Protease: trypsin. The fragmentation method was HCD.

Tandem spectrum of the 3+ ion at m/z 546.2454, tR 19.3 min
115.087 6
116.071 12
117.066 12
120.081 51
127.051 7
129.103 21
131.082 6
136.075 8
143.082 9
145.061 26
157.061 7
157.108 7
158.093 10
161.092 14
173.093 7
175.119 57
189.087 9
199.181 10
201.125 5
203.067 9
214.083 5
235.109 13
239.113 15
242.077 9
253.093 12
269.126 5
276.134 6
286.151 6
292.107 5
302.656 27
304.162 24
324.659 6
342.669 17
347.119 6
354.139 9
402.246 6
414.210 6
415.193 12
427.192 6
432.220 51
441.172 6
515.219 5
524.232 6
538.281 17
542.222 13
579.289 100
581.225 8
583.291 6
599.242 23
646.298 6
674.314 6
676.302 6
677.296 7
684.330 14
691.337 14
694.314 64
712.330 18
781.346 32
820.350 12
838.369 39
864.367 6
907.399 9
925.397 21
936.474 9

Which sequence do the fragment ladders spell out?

With m/z 546.2454 and charge 3+, the precursor has a neutral mass of 1635.714 Da.

y ions, from the C-terminus, starting at water plus a proton (19.018):
y1 175.119: +156.101 = R
y2 304.162: +129.043 = E
y3 432.220: +128.058 = Q
y4 579.289: +147.069 = F
y5 694.314: +115.025 = D
y6 781.346: +87.032 = S
y7 838.369: +57.023 = G
y8 925.397: +87.028 = S
Difference between MH+ and the last y ion: 711.32 = a gap (residues unknown)

b ions: N-terminus first, starting mass one proton (1.007):
b2 189.087: +188.080 = a gap, perhaps G + M, or S + T
b4 427.192: +238.105 = a gap, perhaps H + T
b5 542.222: +115.030 = D
b6 599.242: +57.020 = G
b7 712.330: +113.088 = L/I

Putting the steps together: {188.080}{238.105}DGLSGSDFQER. This is not a full sequence. Read L as L or I.

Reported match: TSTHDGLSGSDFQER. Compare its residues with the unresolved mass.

188.080: TS, 188.080 by calculation
238.105: TH, 238.107 by calculation
Its calculated mass is 1635.712 Da, and the precursor gives 1635.714.

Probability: 99%
Marked peaks: 117.066 = int. SG-CO | 120.081 = immonium F | 127.051 = int. SG-H2O | 145.061 = int. SG | 157.108 = y1-H2O+ | 158.093 = y1-NH3+ | 161.092 = a2+ | 175.119 = y1+ | 189.087 = b2+ | 201.125 = int. LS | 203.067 = int. SD | 239.113 = int. TH | 253.093 = int. HD | 276.134 = int. FQ | 286.151 = y2-H2O+ | 304.162 = y2+ | 347.119 = int. SGSD | 354.139 = int. THD | 414.210 = y3-H2O+ | 415.193 = y3-NH3+ | 427.192 = b4+ | 432.220 = y3+ | 441.172 = int. STHD | 542.222 = b5+ | 579.289 = y4+ | 581.225 = b6-H2O+ | 599.242 = b6+ | 676.302 = y5-H2O+ | 677.296 = y5-NH3+ | 684.330 = a7+ | 694.314 = y5+ | 712.330 = b7+ | 781.346 = y6+ | 820.350 = y7-H2O+ | 838.369 = y7+ | 907.399 = y8-H2O+ | 925.397 = y8+